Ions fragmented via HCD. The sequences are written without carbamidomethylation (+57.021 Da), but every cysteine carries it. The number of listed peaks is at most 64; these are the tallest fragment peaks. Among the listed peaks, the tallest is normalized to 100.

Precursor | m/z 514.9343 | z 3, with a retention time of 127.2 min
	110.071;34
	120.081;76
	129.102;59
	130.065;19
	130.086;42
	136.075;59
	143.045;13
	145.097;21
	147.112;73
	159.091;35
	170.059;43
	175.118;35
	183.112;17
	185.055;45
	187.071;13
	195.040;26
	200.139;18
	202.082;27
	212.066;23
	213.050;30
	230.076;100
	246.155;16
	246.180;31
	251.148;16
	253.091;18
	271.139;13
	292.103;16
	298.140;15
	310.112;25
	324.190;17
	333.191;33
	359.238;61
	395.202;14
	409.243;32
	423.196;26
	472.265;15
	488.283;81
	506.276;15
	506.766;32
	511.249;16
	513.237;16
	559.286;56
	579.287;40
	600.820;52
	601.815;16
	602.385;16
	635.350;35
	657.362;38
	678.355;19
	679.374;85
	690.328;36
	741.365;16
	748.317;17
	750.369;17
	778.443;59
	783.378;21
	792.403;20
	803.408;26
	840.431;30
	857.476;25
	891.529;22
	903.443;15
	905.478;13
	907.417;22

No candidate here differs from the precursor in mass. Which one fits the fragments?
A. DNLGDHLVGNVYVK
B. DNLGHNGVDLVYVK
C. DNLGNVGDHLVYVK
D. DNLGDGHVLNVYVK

A fits best. Counting the matched b and y ions gives 9 for A, 6 for B, 6 for C and 6 for D.

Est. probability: 0.99
Peaks accounted for:
- Imm-H, 110.071
- y1-H2O, 129.102
- y1-NH3, 130.086
- Imm-Y, 136.075
- y1, 147.112
- a2, 202.082
- b2-H2O, 212.066
- b2-NH3, 213.050
- b2, 230.076
- y2, 246.180
- int. VGN, 271.139
- int. GDH, 310.112
- y3, 409.243
- int. LGDH, 423.196
- y11++, 600.820
- y12++, 657.362
- y6, 679.374
- b13-NH3++, 690.328
- b7-NH3, 748.317
- y7, 778.443
- y8, 891.529